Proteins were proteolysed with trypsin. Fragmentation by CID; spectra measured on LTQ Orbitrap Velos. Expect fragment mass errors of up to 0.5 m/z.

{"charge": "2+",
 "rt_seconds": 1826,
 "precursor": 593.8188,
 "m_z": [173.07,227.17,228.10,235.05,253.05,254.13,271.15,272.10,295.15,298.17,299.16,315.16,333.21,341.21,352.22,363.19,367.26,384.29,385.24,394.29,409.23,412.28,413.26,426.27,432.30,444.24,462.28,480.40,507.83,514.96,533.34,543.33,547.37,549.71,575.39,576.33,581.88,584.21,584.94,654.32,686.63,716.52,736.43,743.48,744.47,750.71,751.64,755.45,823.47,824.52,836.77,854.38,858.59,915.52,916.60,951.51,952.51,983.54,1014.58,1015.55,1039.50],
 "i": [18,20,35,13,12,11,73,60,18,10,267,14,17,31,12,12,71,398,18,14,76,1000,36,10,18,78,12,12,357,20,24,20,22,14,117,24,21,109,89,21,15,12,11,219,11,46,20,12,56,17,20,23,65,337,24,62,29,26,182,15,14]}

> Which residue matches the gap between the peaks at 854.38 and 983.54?
Gap 129.16: glutamate (E), residue mass 129.04.

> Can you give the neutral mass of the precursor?
That works out to 1185.623 Da: (m/z − 1.00728) × 2.

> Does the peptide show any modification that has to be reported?
None.

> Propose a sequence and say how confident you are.
TAVGDPITVEGK
Confidence: 0.99

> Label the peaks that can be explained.
533.34 y5 | 743.48 y7 | 858.59 y8 | 915.52 y9 | 1014.58 y10 | 507.83 y10^2+ | 444.24 b5 | 654.32 b7 | 854.38 b9 | 983.54 b10 | 584.94 parent-H2O^2+ | 744.47 y7 13C | 916.60 y9 13C | 1015.55 y10 13C